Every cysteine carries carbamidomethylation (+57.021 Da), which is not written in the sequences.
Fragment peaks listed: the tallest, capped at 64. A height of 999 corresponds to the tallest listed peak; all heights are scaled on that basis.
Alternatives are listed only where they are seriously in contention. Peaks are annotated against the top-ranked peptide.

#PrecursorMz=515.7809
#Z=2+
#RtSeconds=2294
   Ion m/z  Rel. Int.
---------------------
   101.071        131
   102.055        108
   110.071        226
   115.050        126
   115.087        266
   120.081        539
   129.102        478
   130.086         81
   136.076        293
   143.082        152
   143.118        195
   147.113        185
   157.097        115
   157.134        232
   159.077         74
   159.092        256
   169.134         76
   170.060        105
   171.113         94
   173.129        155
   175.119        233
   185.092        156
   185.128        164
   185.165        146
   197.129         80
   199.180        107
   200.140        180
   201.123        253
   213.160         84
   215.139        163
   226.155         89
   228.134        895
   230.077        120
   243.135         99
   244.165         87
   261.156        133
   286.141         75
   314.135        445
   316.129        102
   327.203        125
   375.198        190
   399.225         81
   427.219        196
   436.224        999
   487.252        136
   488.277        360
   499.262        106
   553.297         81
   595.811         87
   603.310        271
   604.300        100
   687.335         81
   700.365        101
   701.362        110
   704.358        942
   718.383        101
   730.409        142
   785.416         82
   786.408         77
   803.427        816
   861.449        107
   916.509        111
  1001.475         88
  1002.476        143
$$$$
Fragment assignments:
- y1, 147.113
- y2, 261.156
- y3, 375.198
- y5, 603.310
- y6, 704.358
- y7, 803.427
- y8, 916.509
- b1, 115.050
- b2, 228.134
- b3, 327.203
- y1-H2O, 129.102
- y1-NH3, 130.086
- y6-NH3, 687.335
- y7-H2O, 785.416
- a2, 200.140
Sequences that fit: {"(+43.01)-AIVTDLNNK": "90%"}
Mods: carbamylation on the N-terminus; Formula: C43H75N13O16; Precursor mass error: +1.7 ppm; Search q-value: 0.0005; Order not shown by the fragments: D5-L6

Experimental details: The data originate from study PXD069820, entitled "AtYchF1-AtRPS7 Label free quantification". Taxonomy: Arabidopsis thaliana. Sample details: material: whole seedlings; time: 11 days old. Digestion: trypsin. Measured on Orbitrap Fusion Lumos (HCD).